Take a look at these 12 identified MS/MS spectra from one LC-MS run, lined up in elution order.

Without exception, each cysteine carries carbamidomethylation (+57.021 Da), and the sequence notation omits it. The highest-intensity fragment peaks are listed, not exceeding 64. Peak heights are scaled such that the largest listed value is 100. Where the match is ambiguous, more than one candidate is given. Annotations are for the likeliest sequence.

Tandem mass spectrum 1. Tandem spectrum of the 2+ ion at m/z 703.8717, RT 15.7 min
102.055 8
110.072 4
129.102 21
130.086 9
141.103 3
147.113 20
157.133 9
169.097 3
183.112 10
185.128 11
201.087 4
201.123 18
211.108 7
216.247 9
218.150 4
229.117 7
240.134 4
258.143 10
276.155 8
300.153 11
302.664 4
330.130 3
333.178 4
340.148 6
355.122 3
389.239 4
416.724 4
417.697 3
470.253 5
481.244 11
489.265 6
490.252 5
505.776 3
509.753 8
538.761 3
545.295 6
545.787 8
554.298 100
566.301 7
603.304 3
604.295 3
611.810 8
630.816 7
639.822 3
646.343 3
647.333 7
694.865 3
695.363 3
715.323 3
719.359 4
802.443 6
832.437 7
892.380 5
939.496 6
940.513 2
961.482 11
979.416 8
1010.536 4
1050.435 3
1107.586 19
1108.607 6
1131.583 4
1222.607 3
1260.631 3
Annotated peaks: y1 (147.11) | y2 (276.16) | y3 (389.24) | y5 (646.34) | y6 (802.44) | y7 (939.50) | y7(2+) (470.25) | y8 (1010.54) | y8(2+) (505.78) | y9 (1107.59) | y9(2+) (554.30) | y10 (1222.61) | y10(2+) (611.81) | y11(2+) (647.33) | b2 (185.13) | b3 (300.15) | b9(2+) (509.75) | b10 (1131.58) | b10(2+) (566.30) | b11 (1260.63) | b11(2+) (630.82) | y1-18 (129.10) | y1-17 (130.09) | y2-18 (258.14) | y9-18(2+) (545.30) | y9-17(2+) (545.79) | y10-17(2+) (603.30) | a2 (157.13) | p-18(2+) (694.87) | p-17(2+) (695.36) | int(PA-28) (141.10) | int(PA) (169.10) | int(PAHREQ) (719.36) | immonium E (102.06) | immonium H (110.07)
Interpretation: IADPAHREQLEK
Assignment confidence: 99%

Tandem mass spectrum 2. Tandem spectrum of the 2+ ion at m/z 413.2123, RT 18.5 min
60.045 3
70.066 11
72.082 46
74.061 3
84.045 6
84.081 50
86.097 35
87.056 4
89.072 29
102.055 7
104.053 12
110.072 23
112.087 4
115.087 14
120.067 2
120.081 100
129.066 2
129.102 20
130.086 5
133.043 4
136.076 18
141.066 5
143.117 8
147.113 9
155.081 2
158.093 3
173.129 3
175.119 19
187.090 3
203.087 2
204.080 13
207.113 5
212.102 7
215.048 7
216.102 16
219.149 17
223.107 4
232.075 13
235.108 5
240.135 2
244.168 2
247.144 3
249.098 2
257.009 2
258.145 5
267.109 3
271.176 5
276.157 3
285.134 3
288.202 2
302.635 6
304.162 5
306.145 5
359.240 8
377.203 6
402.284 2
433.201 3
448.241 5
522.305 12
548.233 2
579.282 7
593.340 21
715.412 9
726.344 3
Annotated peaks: y1 (147.11) | y2 (276.16) | y3 (377.20) | y4 (448.24) | y5 (579.28) | y6 (726.34) | b2 (247.14) | y1-18 (129.10) | y1-17 (130.09) | y2-18 (258.15) | a2 (219.15) | immonium V (72.08) | immonium T (74.06) | immonium E-18 (84.05) | immonium K-17 (84.08) | immonium E (102.06) | immonium M (104.05) | immonium F (120.08)
Interpretation: VFMATEK
Assignment confidence: 99%

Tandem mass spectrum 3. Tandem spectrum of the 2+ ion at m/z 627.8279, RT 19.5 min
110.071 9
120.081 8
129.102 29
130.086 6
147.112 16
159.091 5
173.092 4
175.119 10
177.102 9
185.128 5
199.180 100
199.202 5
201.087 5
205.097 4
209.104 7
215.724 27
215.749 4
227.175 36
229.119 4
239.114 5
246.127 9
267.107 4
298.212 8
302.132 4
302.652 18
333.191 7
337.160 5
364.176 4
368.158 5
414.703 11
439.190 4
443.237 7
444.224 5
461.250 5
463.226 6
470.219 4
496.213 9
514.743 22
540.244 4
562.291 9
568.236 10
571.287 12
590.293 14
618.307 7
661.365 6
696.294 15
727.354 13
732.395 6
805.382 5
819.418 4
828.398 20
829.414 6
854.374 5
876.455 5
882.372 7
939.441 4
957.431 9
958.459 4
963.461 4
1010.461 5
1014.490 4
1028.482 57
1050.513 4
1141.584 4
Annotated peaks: y1 (147.11) | y2 (333.19) | y3 (461.25) | y4 (590.29) | y5 (727.35) | y5(2+) (364.18) | y6 (828.40) | y6(2+) (414.70) | y8 (1028.48) | y8(2+) (514.74) | y9(2+) (571.29) | b2 (227.18) | b3 (298.21) | y1-18 (129.10) | y1-17 (130.09) | y3-18 (443.24) | y3-17 (444.22) | y7-18(2+) (470.22) | y8-18 (1010.46) | a2 (199.18) | int(AE-28) (173.09) | int(IA) (185.13) | int(AE) (201.09) | int(TH) (239.11) | int(HE) (267.11) | int(AET) (302.13) | int(ETH) (368.16) | int(AETH) (439.19) | int(THEQ) (496.21) | immonium H (110.07) | immonium W (159.09)
Interpretation: IIAETHEQWK
Assignment confidence: 99%

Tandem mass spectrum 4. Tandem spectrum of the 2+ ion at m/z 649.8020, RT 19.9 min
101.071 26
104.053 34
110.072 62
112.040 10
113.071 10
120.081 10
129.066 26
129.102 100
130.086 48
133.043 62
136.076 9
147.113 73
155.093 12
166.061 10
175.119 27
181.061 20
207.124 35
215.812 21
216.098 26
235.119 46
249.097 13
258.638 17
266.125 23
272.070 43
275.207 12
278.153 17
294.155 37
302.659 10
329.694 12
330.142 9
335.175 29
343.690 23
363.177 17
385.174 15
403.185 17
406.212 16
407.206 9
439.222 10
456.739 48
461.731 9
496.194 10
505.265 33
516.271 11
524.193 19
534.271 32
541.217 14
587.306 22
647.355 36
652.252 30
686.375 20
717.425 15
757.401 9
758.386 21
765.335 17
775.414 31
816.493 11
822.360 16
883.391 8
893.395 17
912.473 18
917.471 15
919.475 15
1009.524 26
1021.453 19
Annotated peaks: y1 (147.11) | y2 (278.15) | y3 (335.18) | y4 (406.21) | y6 (534.27) | y7 (647.36) | y8 (775.41) | y9 (912.47) | y9(2+) (456.74) | y10 (1009.52) | y10(2+) (505.27) | b4 (524.19) | b5 (652.25) | b6 (765.34) | b7 (822.36) | b8 (893.40) | b10 (1021.45) | y1-18 (129.10) | y1-17 (130.09) | y8-17 (758.39) | b2-18 (272.07) | a4 (496.19) | int(GA) (129.07) | int(PH-28) (207.12) | int(PH) (235.12) | int(HQ) (266.13) | int(PHQ) (363.18) | immonium Q (101.07) | immonium M (104.05) | immonium H (110.07) | immonium C(cam) (133.04)
Interpretation: (+42.01)-SCPHQLGAAGMK
Assignment confidence: 99%

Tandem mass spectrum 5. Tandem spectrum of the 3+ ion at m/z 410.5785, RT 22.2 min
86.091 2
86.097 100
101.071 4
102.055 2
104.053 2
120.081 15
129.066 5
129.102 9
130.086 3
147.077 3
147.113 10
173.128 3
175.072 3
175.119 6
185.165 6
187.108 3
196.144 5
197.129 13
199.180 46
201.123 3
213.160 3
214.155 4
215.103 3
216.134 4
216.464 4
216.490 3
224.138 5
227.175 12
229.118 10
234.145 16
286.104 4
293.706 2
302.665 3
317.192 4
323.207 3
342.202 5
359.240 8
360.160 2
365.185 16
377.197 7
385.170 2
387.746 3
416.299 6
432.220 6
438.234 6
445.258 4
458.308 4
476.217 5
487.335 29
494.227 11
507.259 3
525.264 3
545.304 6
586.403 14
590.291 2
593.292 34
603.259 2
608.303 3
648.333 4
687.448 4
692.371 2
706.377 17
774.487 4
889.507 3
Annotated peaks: y1 (147.11) | y3 (416.30) | y4 (487.34) | y5 (586.40) | y5(2+) (293.71) | y6 (687.45) | y7 (774.49) | y7(2+) (387.75) | y8 (889.51) | y8(2+) (445.26) | y1-18 (129.10) | y1-17 (130.09) | b2-18 (224.14) | b3-18 (323.21) | b4-18 (438.23) | b5-18 (525.26) | a1 (101.07) | a2 (214.16) | immonium L/I (86.10)
Interpretation: QLVDSTVALRK
Assignment confidence: 99%
Another precursor seems to contribute: ILVEMSK (2+, m/z 410.24): b2 (227.18) | y2 (234.15) | y3 (365.19) | y4 (494.23) | y5 (593.29) | y6 (706.38)

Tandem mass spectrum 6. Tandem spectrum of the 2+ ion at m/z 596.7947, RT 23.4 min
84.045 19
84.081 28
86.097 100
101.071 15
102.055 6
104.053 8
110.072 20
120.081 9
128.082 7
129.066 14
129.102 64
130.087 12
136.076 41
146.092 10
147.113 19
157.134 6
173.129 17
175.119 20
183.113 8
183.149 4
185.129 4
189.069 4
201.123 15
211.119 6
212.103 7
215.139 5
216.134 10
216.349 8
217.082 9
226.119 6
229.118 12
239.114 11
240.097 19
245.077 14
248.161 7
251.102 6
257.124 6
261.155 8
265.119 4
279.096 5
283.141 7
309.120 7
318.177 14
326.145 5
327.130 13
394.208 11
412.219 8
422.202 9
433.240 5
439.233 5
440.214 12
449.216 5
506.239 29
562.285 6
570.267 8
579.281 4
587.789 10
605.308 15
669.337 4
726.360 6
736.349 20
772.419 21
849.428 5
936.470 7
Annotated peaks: y1 (147.11) | y2 (261.16) | y3 (318.18) | y4 (449.22) | y5 (506.24) | y6 (605.31) | y7 (736.35) | y8 (849.43) | y9 (936.47) | b2 (257.12) | y1-18 (129.10) | y1-17 (130.09) | b2-18 (239.11) | b2-17 (240.10) | b3-18 (326.15) | b3-17 (327.13) | b4-18 (439.23) | b4-17 (440.21) | b5-18 (570.27) | b6-18 (669.34) | b7-18 (726.36) | a1 (101.07) | p-18(2+) (587.79) | int(SI-28) (173.13) | int(SI-18) (183.11) | int(GM) (189.07) | int(SI) (201.12) | immonium Q-17 (84.05) | immonium K-17 (84.08) | immonium L/I (86.10) | immonium M (104.05)
Interpretation: QQSIMVGMGNK
Assignment confidence: 99%

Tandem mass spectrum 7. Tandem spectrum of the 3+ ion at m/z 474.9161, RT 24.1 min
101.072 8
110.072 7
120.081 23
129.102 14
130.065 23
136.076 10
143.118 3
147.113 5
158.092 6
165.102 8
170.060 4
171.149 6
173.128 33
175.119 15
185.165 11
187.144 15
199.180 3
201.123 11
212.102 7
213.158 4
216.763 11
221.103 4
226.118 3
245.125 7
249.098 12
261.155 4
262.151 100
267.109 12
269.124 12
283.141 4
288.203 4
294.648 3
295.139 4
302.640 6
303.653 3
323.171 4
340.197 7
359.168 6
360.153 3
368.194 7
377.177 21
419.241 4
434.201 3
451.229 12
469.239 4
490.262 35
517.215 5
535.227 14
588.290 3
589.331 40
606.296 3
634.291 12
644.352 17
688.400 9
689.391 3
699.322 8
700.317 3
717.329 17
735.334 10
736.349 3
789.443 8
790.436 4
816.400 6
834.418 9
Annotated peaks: y1 (175.12) | y2 (262.15) | y3 (377.18) | y4 (490.26) | y5 (589.33) | y6 (688.40) | y7 (789.44) | b2 (267.11) | b5 (535.23) | b6 (634.29) | b8 (834.42) | y1-17 (158.09) | y2-17 (245.13) | y3-18 (359.17) | y3-17 (360.15) | b2-18 (249.10) | b5-18 (517.22) | b7-18 (717.33) | b8-18 (816.40) | a6 (606.30) | p-17(3+) (469.24) | int(VT-28) (173.13) | int(VL-28) (185.17) | int(VT) (201.12) | int(PN) (212.10) | int(VL) (213.16) | int(PNG) (269.12) | int(PNGV) (368.19) | immonium H (110.07)
Interpretation: EHPNGVTVVLDSR
Assignment confidence: 99%

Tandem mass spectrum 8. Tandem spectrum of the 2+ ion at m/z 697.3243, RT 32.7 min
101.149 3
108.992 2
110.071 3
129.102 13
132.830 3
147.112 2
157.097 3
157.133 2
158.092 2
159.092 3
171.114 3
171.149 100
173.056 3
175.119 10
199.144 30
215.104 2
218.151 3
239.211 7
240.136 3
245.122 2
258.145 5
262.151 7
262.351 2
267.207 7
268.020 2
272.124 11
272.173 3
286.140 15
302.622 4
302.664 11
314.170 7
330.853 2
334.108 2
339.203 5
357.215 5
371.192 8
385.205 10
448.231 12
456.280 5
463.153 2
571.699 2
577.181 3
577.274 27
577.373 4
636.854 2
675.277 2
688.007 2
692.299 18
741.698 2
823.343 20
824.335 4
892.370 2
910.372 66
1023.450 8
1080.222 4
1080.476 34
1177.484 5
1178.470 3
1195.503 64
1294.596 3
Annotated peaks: y1 (175.12) | y2 (262.15) | y3 (448.23) | y4 (577.27) | y5 (692.30) | y6 (823.34) | y7 (910.37) | y8 (1023.45) | y9 (1080.48) | y10 (1195.50) | b2 (199.14) | b3 (314.17) | b4 (371.19) | y1-17 (158.09) | y2-17 (245.12) | y5-17 (675.28) | y7-18 (892.37) | y10-18 (1177.48) | y10-17 (1178.47) | a2 (171.15) | int(GL) (171.11) | int(DG) (173.06) | int(VD) (215.10) | int(GLS-18) (240.14) | int(GLS) (258.15) | int(VDG) (272.12) | int(DGL) (286.14) | int(SMD) (334.11) | immonium W (159.09)
Interpretation: VVDGLSMDEWSR
Assignment confidence: 99%

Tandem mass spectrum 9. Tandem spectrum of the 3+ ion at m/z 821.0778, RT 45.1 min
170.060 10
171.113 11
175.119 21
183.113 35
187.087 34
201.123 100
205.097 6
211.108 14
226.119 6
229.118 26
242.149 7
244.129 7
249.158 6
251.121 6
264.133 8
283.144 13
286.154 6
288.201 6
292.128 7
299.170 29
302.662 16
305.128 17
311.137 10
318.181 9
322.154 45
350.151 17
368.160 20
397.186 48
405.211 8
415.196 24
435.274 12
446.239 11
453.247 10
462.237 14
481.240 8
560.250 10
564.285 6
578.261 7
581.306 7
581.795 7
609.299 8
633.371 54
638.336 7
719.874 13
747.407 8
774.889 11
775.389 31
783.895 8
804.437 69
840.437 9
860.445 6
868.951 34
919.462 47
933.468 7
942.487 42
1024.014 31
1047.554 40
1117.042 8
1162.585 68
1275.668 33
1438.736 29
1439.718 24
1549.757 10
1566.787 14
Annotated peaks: y1 (175.12) | y2 (288.20) | y3 (435.27) | y5 (633.37) | y6 (747.41) | y7 (804.44) | y8 (919.46) | y9 (1047.55) | y10 (1162.59) | y10(2+) (581.80) | y11 (1275.67) | y11(2+) (638.34) | y12 (1438.74) | y12(2+) (719.87) | y13 (1566.79) | y13(2+) (783.90) | y14(2+) (840.44) | y15(2+) (868.95) | y16(2+) (942.49) | y17(2+) (1024.01) | y18(2+) (1117.04) | b2 (229.12) | b3 (415.20) | b4 (578.26) | y13-17 (1549.76) | y13-18(2+) (774.89) | y13-17(2+) (775.39) | y15-17(2+) (860.45) | y16-18(2+) (933.47) | b2-18 (211.11) | b3-18 (397.19) | b4-18 (560.25) | a2 (201.12) | int(GI) (171.11) | int(FG) (205.10) | int(IQ) (242.15) | int(DK) (244.13) | int(QY-28) (264.13) | int(YF-28) (283.14) | int(VW) (286.15) | int(QY) (292.13) | int(GIQ) (299.17) | int(YF) (311.14) | int(FGI) (318.18) | int(WY-28) (322.15) | int(WY) (350.15) | int(YFG) (368.16) | int(IQY) (405.21) | int(FGIQ) (446.24) | int(GIQY) (462.24) | int(YFGI) (481.24)
Interpretation: EVWYFGIQYIDKDGNPTFLR
Assignment confidence: 99%

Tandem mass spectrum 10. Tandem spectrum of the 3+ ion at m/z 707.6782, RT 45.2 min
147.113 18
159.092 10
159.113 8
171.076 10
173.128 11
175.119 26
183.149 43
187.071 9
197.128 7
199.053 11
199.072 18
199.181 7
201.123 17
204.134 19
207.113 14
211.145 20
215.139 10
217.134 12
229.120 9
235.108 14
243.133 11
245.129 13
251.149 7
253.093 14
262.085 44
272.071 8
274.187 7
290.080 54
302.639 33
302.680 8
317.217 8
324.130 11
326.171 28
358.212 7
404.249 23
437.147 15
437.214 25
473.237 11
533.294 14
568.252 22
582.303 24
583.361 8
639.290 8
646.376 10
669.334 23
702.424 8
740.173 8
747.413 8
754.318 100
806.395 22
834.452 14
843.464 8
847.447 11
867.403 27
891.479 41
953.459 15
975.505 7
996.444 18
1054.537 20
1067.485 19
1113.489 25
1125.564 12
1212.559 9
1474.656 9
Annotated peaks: y1 (147.11) | y2 (204.13) | y3 (317.22) | y3(2+) (159.11) | y4 (404.25) | y5 (533.29) | y6 (646.38) | y8 (834.45) | y9 (891.48) | y10 (1054.54) | y11 (1125.56) | b2 (253.09) | b3 (324.13) | b4 (437.21) | b5 (568.25) | b6 (639.29) | b7 (754.32) | b8 (867.40) | b9 (996.44) | b10 (1067.49) | int(SL-28) (173.13) | int(DA) (187.07) | int(TI-18) (197.13) | int(SL) (201.12) | int(AY-28) (207.11) | int(TI) (215.14) | int(DI) (229.12) | int(AY) (235.11) | int(IE) (243.13)
Interpretation: HDALMADIEAYGSTIESLGK
Assignment confidence: 99%

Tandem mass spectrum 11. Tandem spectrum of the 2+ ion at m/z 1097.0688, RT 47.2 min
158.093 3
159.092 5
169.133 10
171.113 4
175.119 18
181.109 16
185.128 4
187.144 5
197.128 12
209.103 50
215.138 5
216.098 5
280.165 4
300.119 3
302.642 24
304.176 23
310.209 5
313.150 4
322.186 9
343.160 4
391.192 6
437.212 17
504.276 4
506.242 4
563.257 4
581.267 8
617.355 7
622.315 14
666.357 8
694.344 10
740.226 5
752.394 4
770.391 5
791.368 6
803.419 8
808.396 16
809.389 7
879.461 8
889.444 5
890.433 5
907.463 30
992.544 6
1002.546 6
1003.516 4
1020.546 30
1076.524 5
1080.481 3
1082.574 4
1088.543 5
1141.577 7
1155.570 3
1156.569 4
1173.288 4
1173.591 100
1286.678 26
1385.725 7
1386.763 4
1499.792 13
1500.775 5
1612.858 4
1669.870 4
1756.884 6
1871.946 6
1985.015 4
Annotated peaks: y1 (175.12) | y3 (391.19) | y4 (504.28) | y5 (617.36) | y7 (803.42) | y9 (1076.52) | y10 (1173.59) | y11 (1286.68) | y12 (1385.73) | y13 (1499.79) | y14 (1612.86) | y15 (1669.87) | y17 (1871.95) | y18 (1985.02) | b2 (209.10) | b3 (322.19) | b4 (437.21) | b6 (581.27) | b7 (694.34) | b8 (808.40) | b9 (907.46) | b10 (1020.55) | y1-17 (158.09) | y10-18 (1155.57) | y10-17 (1156.57) | b3-18 (304.18) | b5-18 (506.24) | b6-18 (563.26) | b8-17 (791.37) | b9-18 (889.44) | b9-17 (890.43) | b10-18 (1002.55) | b10-17 (1003.52) | a2 (181.11) | a7 (666.36) | a9 (879.46) | a10 (992.54) | p-17(2+) (1088.54) | int(GL) (171.11) | int(AL) (185.13) | int(VIP) (310.21)
Interpretation: HALDSGLNVIPCIGELLSER
Assignment confidence: 99%

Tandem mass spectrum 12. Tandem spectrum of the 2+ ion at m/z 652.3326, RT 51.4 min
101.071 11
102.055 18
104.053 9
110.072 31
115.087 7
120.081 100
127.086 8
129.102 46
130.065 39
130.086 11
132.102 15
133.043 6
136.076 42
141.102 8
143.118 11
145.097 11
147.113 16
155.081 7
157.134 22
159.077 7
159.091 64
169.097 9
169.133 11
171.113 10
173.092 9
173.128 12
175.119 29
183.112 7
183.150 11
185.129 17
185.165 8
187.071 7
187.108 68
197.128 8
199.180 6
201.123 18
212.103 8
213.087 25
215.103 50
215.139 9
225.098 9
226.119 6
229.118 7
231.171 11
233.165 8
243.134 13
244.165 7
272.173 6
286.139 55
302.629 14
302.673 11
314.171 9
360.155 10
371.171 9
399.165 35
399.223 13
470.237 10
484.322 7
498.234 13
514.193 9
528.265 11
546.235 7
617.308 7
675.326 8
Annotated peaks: y1 (132.10) | y2 (231.17) | b2 (215.10) | b3 (286.14) | b4 (399.22) | b5 (528.27) | b6 (675.33) | a2 (187.11) | int(AIE) (314.17) | int(FPD) (360.16) | int(PDW) (399.17) | int(PDWV) (498.23) | int(FPDW) (546.24) | immonium E (102.06) | immonium F (120.08) | immonium W (159.09)
Interpretation: DVAIEFPDWVL
Assignment confidence: 99%

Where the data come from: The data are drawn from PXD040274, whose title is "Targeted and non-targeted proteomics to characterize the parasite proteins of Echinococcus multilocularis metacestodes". The sample derives from Echinococcus multilocularis. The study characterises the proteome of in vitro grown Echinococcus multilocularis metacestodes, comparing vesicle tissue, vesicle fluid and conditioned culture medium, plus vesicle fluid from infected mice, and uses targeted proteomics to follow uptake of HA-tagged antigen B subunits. Conditions of this sample: material: metacestode vesicle tissue; method: nanoLC C18, Q Exactive, data-dependent label-free. Digested with trypsin. The technique used to fragment the peptides was HCD.